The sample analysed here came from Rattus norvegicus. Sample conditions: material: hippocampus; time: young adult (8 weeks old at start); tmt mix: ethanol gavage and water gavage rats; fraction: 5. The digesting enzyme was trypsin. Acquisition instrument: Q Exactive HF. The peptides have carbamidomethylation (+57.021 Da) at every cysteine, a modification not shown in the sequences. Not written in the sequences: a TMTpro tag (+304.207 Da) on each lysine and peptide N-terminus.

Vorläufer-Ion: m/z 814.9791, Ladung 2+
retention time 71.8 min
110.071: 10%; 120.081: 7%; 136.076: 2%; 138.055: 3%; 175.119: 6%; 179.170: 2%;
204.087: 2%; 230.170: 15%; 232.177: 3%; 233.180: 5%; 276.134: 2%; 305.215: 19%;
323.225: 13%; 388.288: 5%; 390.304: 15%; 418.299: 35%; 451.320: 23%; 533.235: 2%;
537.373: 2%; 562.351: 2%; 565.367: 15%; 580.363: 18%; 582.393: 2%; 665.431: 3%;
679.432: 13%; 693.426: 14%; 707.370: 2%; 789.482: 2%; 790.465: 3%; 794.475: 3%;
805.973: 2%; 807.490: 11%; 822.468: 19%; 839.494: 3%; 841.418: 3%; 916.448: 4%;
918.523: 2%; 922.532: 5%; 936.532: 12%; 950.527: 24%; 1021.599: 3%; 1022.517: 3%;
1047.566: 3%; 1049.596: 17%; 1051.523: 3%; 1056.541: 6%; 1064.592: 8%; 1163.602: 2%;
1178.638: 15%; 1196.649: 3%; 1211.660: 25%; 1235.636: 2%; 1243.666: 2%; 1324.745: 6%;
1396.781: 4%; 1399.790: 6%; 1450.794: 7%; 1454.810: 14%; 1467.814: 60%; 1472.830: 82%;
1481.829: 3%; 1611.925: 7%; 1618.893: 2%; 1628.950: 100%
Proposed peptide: IFQEQVEK (0.99)
Chemical formula: C62[13C]14H123N13[15N]4O21
Calculated monoisotopic mass: 1627.9431 Da
Error: +0.4 ppm
Share of listed intensity explained: 59%
Bond coverage: 7 of 7
Assigned peaks:
451.32: y(1)
580.36: y(2)
679.43: y(3)
807.49: y(4)
936.53: y(5)
1064.59: y(6)
1211.66: y(7)
418.30: b(1)
565.37: b(2)
693.43: b(3)
822.47: b(4)
950.53: b(5)
1049.60: b(6)
1178.64: b(7)
562.35: y(2)-H2O
789.48: y(4)-H2O
790.47: y(4)-NH3
918.52: y(5)-H2O
1047.57: y(6)-NH3
390.30: a(1)
537.37: a(2)
665.43: a(3)
794.48: a(4)
922.53: a(5)
1021.60: a(6)
805.97: parent-H2O++
1628.95: parent
276.13: int FQ
533.24: int FQEQ
120.08: F immonium
305.22: intact tag